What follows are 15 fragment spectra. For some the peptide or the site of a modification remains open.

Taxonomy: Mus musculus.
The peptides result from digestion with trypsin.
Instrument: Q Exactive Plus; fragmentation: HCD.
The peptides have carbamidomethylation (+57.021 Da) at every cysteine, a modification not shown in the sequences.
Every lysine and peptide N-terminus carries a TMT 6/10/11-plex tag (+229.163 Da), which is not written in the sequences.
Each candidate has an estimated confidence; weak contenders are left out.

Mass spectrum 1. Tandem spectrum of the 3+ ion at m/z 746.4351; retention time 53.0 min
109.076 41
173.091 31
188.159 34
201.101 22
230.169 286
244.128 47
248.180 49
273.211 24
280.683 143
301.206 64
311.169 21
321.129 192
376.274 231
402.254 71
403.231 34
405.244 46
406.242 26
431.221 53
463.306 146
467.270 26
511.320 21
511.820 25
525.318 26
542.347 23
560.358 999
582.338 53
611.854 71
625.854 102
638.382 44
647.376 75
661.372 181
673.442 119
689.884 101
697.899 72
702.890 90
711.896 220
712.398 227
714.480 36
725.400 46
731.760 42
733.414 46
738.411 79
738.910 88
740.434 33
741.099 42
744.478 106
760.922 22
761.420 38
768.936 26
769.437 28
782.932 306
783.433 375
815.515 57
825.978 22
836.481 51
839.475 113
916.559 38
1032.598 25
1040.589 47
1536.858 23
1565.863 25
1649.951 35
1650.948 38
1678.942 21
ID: ATPRPTPVNSATAALPSK
ID confidence: 0.99
Calculated monoisotopic mass: 2236.2945 Da
From protein: Treacle protein (Tcof1, O08784)
Observed mass: 2236.283 Da
Labelled peaks: int AT at 173.091 | whole tag at 230.169 | int ATA at 244.128 | a1 at 273.211 | y3++ at 280.683 | b1 at 301.206 | int PVN at 311.169 | y1 at 376.274 | b2 at 402.254 | y2 at 463.306 | b7-NH3++ at 467.270 | b8++ at 525.318 | y3-H2O at 542.347 | y3 at 560.358 | b9++ at 582.338 | b10++ at 625.854 | b4-NH3 at 638.382 | b11++ at 661.372 | y4 at 673.442 | b12-H2O++ at 702.890 | b12++ at 711.896 | b12++ M+1 at 712.398 | b13-H2O++ at 738.411 | b13-H2O++ M+1 at 738.910 | precursor-H2O+++ at 740.434 | y5 at 744.478 | b14++ at 782.932 | y14-NH3++ at 783.433 | y6 at 815.515 | b6-NH3 at 836.481 | b15++ at 839.475 | y7 at 916.559 | b8-NH3 at 1032.598 | y14-NH3 at 1565.863

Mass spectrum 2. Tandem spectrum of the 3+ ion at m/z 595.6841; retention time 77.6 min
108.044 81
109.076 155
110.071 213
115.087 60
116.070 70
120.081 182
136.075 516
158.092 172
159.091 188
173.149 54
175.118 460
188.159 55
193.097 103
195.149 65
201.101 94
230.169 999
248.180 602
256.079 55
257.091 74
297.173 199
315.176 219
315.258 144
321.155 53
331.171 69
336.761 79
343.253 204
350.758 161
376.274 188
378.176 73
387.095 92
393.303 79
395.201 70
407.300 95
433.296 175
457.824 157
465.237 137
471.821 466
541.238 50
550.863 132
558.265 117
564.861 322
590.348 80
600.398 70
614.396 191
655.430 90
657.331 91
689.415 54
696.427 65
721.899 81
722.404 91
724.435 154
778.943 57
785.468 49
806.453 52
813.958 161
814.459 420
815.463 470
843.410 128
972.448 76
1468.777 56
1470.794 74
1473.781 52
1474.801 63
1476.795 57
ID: LKLEWVYGYR
ID confidence: 0.99
Calculated monoisotopic mass: 1784.0391 Da
Observed mass: 1784.030 Da
Labelled peaks: imm Y at 136.075 | y1-NH3 at 158.092 | imm W at 159.091 | y1 at 175.118 | whole tag at 230.169 | a1 at 315.258 | y2-NH3 at 321.155 | b1 at 343.253 | b2++ at 350.758 | y3-NH3 at 378.176 | y3 at 395.201 | b3++ at 407.300 | b4++ at 471.821 | y4-NH3 at 541.238 | y4 at 558.265 | b5++ at 564.861 | b6++ at 614.396 | y5 at 657.331 | y9++ at 721.899 | y9++ M+1 at 722.404 | b8++ at 724.435 | y6 at 843.410 | y7 at 972.448

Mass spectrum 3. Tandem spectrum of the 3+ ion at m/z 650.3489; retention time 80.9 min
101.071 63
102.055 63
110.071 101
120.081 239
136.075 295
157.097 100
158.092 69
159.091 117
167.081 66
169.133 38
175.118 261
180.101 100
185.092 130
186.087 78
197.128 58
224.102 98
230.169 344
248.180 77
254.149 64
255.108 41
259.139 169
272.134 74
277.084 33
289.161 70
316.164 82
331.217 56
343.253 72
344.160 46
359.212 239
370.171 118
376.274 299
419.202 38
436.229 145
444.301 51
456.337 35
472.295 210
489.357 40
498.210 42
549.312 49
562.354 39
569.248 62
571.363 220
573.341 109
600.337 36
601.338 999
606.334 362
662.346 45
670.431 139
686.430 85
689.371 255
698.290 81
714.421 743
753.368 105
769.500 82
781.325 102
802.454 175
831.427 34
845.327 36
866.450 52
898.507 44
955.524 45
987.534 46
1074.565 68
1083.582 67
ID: EIELPSGQLM[Oxidation]GLFNR
ID confidence: 0.99
Calculated monoisotopic mass: 1948.0291 Da
From protein: RNA cytidine acetyltransferase (Nat10, Q8K224)
Observed mass: 1948.025 Da
Labelled peaks: imm Q at 101.071 | imm E at 102.055 | imm F at 120.081 | int PS-CO at 157.097 | y1-NH3 at 158.092 | int PS-H2O at 167.081 | y1 at 175.118 | int PS at 185.092 | int GQ at 186.087 | whole tag at 230.169 | y2-NH3 at 272.134 | y2 at 289.161 | a1 at 331.217 | b1 at 359.212 | int PSGQ at 370.171 | y3-NH3 at 419.202 | y3 at 436.229 | a2 at 444.301 | b2 at 472.295 | y4 at 549.312 | a3 at 573.341 | b3 at 601.338 | y5 at 606.334 | a4 at 686.430 | y6-CH4SO at 689.371 | b4 at 714.421 | y6 at 753.368 | y7-CH4SO at 802.454 | y7 at 866.450 | b6 at 898.507 | b7 at 955.524 | y9-CH4SO at 987.534 | y10-CH4SO at 1074.565 | b8 at 1083.582

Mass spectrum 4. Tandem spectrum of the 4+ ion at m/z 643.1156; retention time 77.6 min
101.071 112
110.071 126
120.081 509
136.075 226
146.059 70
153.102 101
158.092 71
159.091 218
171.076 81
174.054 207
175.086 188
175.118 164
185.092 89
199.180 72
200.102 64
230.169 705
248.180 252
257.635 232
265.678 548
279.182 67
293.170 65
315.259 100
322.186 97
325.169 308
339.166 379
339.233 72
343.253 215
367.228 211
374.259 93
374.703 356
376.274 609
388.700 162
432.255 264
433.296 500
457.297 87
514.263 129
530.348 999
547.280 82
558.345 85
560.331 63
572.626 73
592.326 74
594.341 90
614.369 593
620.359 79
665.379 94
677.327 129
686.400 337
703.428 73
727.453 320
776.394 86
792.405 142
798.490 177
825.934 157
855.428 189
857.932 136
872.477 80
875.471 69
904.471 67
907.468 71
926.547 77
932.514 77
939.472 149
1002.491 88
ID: HM[Oxidation]YVFGDFKDVLIPGK
ID confidence: 0.99
Calculated monoisotopic mass: 2568.4383 Da
From protein: Endoplasmic reticulum resident protein 44 (Erp44, Q9D1Q6)
Observed mass: 2568.433 Da
Labelled peaks: imm H at 110.071 | imm F at 120.081 | imm Y at 136.075 | whole tag at 230.169 | b2++ at 257.635 | y3++ at 265.678 | b3++ at 339.166 | a1 at 339.233 | b1 at 367.228 | y1 at 376.274 | b4++ at 388.700 | y2 at 433.296 | b2 at 514.263 | y3 at 530.348 | int DFK at 620.359 | b3 at 677.327 | b4 at 776.394 | b10++ at 857.932 | b11++ at 907.468

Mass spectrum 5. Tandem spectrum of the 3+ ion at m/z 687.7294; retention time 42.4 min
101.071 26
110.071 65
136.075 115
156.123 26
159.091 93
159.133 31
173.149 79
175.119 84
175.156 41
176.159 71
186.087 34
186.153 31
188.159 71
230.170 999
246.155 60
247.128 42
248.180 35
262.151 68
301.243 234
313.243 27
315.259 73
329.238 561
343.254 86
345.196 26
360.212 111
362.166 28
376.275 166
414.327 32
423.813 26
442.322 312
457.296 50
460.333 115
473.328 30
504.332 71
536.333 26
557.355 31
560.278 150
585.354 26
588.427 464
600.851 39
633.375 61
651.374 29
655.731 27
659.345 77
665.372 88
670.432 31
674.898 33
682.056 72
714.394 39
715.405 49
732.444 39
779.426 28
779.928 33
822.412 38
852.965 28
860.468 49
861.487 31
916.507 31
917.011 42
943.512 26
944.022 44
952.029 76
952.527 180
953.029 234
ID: LNQEKEEVEQK
ID confidence: 0.99
Calculated monoisotopic mass: 2060.1722 Da
From protein: Kinesin-like protein KIF15 (Kif15, Q6P9L6)
Observed mass: 2060.166 Da
Labelled peaks: imm Q at 101.071 | whole tag at 230.170 | a1 at 315.259 | b1 at 343.254 | y1 at 376.275 | b2 at 457.296 | y2 at 504.332 | b5++ at 536.333 | a3 at 557.355 | b3 at 585.354 | b6++ at 600.851 | y3 at 633.375 | b7++ at 665.372 | precursor-NH3+++ at 682.056 | b4 at 714.394 | y4 at 732.444 | b9++ at 779.426 | b9++ M+1 at 779.928 | y5 at 861.487

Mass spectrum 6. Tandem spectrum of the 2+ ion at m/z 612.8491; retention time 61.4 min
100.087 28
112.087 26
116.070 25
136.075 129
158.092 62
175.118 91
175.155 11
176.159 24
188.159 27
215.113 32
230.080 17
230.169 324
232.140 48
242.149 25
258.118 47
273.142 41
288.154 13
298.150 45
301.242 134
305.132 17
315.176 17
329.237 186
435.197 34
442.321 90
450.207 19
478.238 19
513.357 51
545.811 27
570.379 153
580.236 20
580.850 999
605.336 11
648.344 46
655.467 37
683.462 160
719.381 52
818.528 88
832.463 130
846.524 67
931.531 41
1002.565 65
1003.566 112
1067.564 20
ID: VLAGLYM[Oxidation]GR
ID confidence: 0.99
Calculated monoisotopic mass: 1223.6899 Da
From protein: Stalled ribosome sensor GCN1 (Gcn1, E9PVA8)
Observed mass: 1223.684 Da
Labelled peaks: imm R-NH3 at 112.087 | imm Y at 136.075 | y1-NH3 at 158.092 | y1 at 175.118 | y2-NH3 at 215.113 | whole tag at 230.169 | y2 at 232.140 | int LAG at 242.149 | a1 at 301.242 | y3-CH4SO at 315.176 | b1 at 329.237 | b2 at 442.321 | y4-CH4SO at 478.238 | b3 at 513.357 | b4 at 570.379 | precursor-CH4SO++ at 580.850 | y6-CH4SO at 648.344 | a5 at 655.467 | b5 at 683.462 | y7-CH4SO at 719.381 | a6 at 818.528 | y8-CH4SO at 832.463 | b6 at 846.524

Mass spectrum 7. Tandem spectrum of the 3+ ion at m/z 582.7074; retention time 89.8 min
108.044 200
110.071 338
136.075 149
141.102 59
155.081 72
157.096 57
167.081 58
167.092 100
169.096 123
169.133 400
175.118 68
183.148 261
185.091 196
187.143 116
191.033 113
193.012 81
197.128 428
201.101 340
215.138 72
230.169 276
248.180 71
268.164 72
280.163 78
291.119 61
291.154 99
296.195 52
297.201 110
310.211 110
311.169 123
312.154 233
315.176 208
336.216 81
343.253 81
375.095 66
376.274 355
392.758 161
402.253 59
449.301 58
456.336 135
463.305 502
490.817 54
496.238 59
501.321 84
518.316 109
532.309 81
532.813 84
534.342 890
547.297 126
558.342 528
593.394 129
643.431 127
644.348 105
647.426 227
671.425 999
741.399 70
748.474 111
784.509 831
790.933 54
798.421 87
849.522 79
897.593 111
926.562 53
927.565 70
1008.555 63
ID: ATVGILITTIASK
ID confidence: 0.99
Calculated monoisotopic mass: 1745.1068 Da
From protein: Transportin-1 (Tnpo1, Q8BFY9)
Observed mass: 1745.100 Da
Labelled peaks: int VG at 157.096 | int IT-CO at 187.143 | int IT-H2O at 197.128 | int IT at 215.138 | whole tag at 230.169 | y1 at 376.274 | b2 at 402.253 | y2 at 463.305 | b3 at 501.321 | y3 at 534.342 | b4 at 558.342 | a5 at 643.431 | y4 at 647.426 | b5 at 671.425 | y5 at 748.474 | b6 at 784.509 | y6 at 849.522 | b7 at 897.593

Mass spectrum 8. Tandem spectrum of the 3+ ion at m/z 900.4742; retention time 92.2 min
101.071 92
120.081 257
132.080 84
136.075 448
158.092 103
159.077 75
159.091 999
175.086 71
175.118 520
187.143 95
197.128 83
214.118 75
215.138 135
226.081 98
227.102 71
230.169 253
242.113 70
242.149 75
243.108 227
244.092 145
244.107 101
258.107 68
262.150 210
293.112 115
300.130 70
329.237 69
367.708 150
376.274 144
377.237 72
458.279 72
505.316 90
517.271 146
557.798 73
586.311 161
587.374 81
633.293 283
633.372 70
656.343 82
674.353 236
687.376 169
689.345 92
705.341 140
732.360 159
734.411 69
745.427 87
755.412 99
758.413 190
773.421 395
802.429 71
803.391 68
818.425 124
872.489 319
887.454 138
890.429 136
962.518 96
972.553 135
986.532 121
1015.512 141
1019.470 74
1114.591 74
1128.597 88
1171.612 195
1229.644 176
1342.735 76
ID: VEESVVNQGWITLQEAGINLDR
ID confidence: 0.99
Calculated monoisotopic mass: 2698.4129 Da
From protein: Bifunctional ligase/repressor BirA (birA, P06709)
Observed mass: 2698.401 Da
Labelled peaks: imm Q at 101.071 | y1-NH3 at 158.092 | imm W at 159.091 | y1 at 175.118 | int IT-CO at 187.143 | int IT-H2O at 197.128 | int VN at 214.118 | int IT at 215.138 | whole tag at 230.169 | int LQ at 242.149 | int NQ at 243.108 | int GW at 244.107 | int QE at 258.107 | int NQG at 300.130 | b1 at 329.237 | b2 at 458.279 | y4 at 517.271 | b4-H2O at 656.343 | b4 at 674.353 | y6 at 687.376 | a5 at 745.427 | b5-H2O at 755.412 | y7 at 758.413 | b5 at 773.421 | b6 at 872.489 | y8 at 887.454 | b7 at 986.532 | y9 at 1015.512 | b8 at 1114.591 | y10 at 1128.597 | b9 at 1171.612 | y11 at 1229.644 | y12 at 1342.735

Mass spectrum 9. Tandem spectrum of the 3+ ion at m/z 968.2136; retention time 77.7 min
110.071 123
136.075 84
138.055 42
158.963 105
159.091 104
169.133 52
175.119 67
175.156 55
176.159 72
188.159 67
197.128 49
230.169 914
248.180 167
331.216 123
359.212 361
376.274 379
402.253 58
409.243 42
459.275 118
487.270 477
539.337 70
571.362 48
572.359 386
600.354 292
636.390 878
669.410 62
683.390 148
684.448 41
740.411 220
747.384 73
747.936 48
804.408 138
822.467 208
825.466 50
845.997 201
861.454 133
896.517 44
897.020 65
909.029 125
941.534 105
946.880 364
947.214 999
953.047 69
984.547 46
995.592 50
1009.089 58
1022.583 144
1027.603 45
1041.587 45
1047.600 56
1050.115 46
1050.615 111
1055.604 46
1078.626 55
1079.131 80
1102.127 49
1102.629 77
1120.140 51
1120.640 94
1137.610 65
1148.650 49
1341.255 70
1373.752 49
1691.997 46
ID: EQIM[Oxidation]GPPITPVKDSLWPYK
ID confidence: 0.99
Calculated monoisotopic mass: 2901.6283 Da
From protein: Deoxynucleoside triphosphate triphosphohydrolase SAMHD1 (Samhd1, Q60710)
Observed mass: 2901.619 Da
Labelled peaks: imm Y at 136.075 | imm W at 159.091 | int PV-CO at 169.133 | int PV at 197.128 | whole tag at 230.169 | a1 at 331.216 | b1 at 359.212 | y1 at 376.274 | int PPIT at 409.243 | a2 at 459.275 | b2 at 487.270 | y2 at 539.337 | a3 at 572.359 | b3 at 600.354 | y3 at 636.390 | int PVKD at 669.410 | b4-CH4SO at 683.390 | b5-CH4SO at 740.411 | b4 at 747.384 | y8++ at 747.936 | b5 at 804.408 | y4 at 822.467 | y10++ at 845.997 | y11++ at 896.517 | y11++ M+1 at 897.020 | precursor-CH4SO+++ at 946.880 | precursor-CH4SO+++ M+1 at 947.214 | b14++ at 984.547 | y6 at 1022.583 | b8-CH4SO at 1047.600 | y14++ at 1050.115 | y14++ M+1 at 1050.615 | y15++ at 1078.626 | y15++ M+1 at 1079.131 | y7 at 1137.610 | b9-CH4SO at 1148.650

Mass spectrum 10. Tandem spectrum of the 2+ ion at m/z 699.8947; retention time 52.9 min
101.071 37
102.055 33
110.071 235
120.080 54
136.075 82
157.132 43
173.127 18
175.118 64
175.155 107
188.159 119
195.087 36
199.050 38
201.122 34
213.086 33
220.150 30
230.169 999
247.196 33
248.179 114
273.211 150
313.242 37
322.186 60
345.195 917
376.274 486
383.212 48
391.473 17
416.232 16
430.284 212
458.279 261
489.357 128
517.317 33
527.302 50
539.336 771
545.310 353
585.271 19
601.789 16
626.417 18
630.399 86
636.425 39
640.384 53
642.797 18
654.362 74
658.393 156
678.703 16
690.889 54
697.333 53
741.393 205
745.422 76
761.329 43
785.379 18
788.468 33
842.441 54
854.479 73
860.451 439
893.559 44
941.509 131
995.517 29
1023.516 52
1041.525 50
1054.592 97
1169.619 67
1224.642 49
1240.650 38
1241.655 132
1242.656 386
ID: unassigned
Observed mass: 1397.775 Da

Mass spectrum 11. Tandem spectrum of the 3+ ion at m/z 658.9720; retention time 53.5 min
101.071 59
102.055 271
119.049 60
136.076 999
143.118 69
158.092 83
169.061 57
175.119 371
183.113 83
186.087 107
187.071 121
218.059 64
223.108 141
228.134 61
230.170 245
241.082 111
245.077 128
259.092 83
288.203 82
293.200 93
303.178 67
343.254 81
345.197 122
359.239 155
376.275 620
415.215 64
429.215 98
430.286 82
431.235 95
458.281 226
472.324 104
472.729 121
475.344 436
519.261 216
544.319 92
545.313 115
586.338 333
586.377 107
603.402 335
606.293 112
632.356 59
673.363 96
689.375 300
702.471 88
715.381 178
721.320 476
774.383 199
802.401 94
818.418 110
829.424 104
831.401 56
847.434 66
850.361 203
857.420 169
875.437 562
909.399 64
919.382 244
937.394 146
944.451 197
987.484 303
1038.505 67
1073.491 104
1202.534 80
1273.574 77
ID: SSDSDESYGEGCIALR
ID confidence: 0.90
Calculated monoisotopic mass: 1973.8839 Da
From protein: Phosphatidylinositol 3,4,5-trisphosphate 5-phosphatase 1 (Inpp5d, Q9ES52)
Observed mass: 1973.894 Da
Labelled peaks: imm E at 102.055 | imm Y at 136.076 | y1-NH3 at 158.092 | int GE-H2O at 169.061 | y1 at 175.119 | int GE at 187.071 | int GC at 218.059 | whole tag at 230.170 | int DE at 245.077 | y2 at 288.203 | y3 at 359.239 | y8-H2O++ at 429.215 | y4 at 472.324 | b3 at 519.261 | b4 at 606.293 | y5 at 632.356 | y6 at 689.375 | b5 at 721.320 | y7 at 818.418 | b6 at 850.361 | y8 at 875.437 | a7 at 909.399 | b7-H2O at 919.382 | b7 at 937.394 | y9 at 1038.505

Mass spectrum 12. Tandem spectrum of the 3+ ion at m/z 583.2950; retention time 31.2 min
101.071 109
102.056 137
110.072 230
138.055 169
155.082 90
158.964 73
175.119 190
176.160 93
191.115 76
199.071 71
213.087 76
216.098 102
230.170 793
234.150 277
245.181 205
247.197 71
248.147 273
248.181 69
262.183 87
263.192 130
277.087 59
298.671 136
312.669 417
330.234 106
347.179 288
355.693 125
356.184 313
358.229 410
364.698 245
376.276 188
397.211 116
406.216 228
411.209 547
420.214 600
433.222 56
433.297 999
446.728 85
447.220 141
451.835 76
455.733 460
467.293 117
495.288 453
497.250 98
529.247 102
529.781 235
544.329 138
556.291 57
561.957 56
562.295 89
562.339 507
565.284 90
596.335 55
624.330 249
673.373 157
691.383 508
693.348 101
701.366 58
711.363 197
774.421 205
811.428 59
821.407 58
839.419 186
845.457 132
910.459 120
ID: QHESQAM[Oxidation]EEGK
ID confidence: 0.99
Calculated monoisotopic mass: 1746.8612 Da
From protein: Peptidyl-prolyl cis-trans isomerase FKBP5 (Fkbp5, Q64378)
Observed mass: 1746.863 Da
Labelled peaks: imm Q at 101.071 | imm E at 102.056 | imm H at 110.072 | int SQ at 216.098 | whole tag at 230.170 | b2++ at 248.147 | int M[Oxidation]E at 277.087 | b3++ at 312.669 | a1 at 330.234 | b4-H2O++ at 347.179 | b4++ at 356.184 | b1 at 358.229 | y1 at 376.276 | b5-H2O++ at 411.209 | b5++ at 420.214 | y2 at 433.297 | b6-H2O++ at 446.728 | b6-NH3++ at 447.220 | b6++ at 455.733 | a2 at 467.293 | b2 at 495.288 | b7++ at 529.247 | y3-H2O at 544.329 | y3 at 562.339 | a3 at 596.335 | b3 at 624.330 | y4-H2O at 673.373 | y4 at 691.383 | b4-H2O at 693.348 | b4 at 711.363 | y5-CH4SO at 774.421 | a5 at 811.428 | b5-H2O at 821.407 | b5 at 839.419 | y6-CH4SO at 845.457 | b6 at 910.459

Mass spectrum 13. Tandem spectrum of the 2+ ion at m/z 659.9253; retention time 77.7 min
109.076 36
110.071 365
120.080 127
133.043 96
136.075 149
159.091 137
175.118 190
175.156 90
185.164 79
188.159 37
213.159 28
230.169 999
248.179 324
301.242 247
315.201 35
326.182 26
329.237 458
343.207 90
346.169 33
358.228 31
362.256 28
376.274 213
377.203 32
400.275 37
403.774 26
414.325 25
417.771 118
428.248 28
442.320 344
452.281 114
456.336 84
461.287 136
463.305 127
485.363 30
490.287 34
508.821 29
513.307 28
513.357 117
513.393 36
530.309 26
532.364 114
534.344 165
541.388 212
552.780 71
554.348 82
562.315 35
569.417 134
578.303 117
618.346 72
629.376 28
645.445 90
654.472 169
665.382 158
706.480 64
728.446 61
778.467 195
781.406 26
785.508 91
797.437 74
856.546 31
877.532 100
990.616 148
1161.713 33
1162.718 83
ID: VLVLMASK
ID confidence: 0.99
Calculated monoisotopic mass: 1317.8460 Da
From protein: Serine/threonine-protein phosphatase 4 regulatory subunit 3A (Ppp4r3a, Q6P2K6)
Observed mass: 1317.836 Da
Labelled peaks: whole tag at 230.169 | a1 at 301.242 | b1 at 329.237 | y1 at 376.274 | a2 at 414.325 | b2 at 442.320 | y2 at 463.305 | a3 at 513.393 | y3 at 534.344 | b3 at 541.388 | b4 at 654.472 | y4 at 665.382 | y5 at 778.467 | b5 at 785.508 | b6 at 856.546 | y6 at 877.532 | y7 at 990.616

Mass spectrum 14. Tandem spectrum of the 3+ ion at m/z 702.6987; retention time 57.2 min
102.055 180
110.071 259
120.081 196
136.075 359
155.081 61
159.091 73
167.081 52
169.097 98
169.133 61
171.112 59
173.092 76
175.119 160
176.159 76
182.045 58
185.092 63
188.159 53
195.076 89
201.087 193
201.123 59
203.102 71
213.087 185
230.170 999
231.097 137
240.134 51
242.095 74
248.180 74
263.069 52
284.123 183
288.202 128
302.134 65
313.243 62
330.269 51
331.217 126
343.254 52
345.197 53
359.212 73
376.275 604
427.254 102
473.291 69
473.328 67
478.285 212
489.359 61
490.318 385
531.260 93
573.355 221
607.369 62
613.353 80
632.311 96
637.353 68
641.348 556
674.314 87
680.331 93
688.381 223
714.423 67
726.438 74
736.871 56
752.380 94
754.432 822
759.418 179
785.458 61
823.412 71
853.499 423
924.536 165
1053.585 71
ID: TFYLVAETEADM[Oxidation]NK
ID confidence: 0.99
Calculated monoisotopic mass: 2105.0757 Da
From protein: GRB2-associated-binding protein 2 (Gab2, Q9Z1S8)
Observed mass: 2105.074 Da
Labelled peaks: imm E at 102.055 | imm F at 120.081 | imm Y at 136.075 | int VA at 171.112 | int AE-CO at 173.092 | int AE at 201.087 | int ET-CO at 203.102 | int ET-H2O at 213.087 | whole tag at 230.170 | int ET at 231.097 | int DM[Oxidation] at 263.069 | int AET-H2O at 284.123 | int AET at 302.134 | b1 at 331.217 | y1 at 376.275 | y2-NH3 at 473.291 | b2 at 478.285 | y2 at 490.318 | y3-CH4SO at 573.355 | a3 at 613.353 | y3 at 637.353 | b3 at 641.348 | y4-CH4SO at 688.381 | a4 at 726.438 | y4 at 752.380 | b4 at 754.432 | y5-CH4SO at 759.418 | y5 at 823.412 | b5 at 853.499 | b6 at 924.536 | b7 at 1053.585

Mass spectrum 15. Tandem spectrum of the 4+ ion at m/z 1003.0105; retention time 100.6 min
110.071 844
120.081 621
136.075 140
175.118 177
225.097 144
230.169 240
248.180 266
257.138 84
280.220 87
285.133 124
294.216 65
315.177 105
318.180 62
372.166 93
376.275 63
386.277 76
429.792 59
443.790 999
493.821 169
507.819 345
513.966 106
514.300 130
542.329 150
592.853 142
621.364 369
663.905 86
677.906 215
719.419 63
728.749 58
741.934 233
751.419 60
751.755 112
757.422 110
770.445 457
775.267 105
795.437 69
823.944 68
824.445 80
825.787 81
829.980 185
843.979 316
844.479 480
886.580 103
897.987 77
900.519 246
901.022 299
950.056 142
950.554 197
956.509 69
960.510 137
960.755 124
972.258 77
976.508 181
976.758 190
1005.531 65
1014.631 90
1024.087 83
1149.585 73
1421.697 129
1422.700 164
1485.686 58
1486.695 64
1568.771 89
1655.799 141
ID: KLSDQCTGLQGFLVFHSFGGGTGSGFTSLLM[Oxidation]ER
ID confidence: 0.60
Observed mass: 4008.013 Da
Labelled peaks: imm H at 110.071 | imm F at 120.081 | y1 at 175.118 | whole tag at 230.169 | b1++ at 294.216 | b10++ at 795.437 | b11++ at 823.944 | b11++ M+1 at 824.445 | y9-CH4SO at 1005.531 | y11-CH4SO at 1149.585 | y15-CH4SO at 1421.697 | y15-CH4SO M+1 at 1422.700 | y15 at 1485.686 | y15 M+1 at 1486.695 | y16-CH4SO at 1568.771 | y17-CH4SO at 1655.799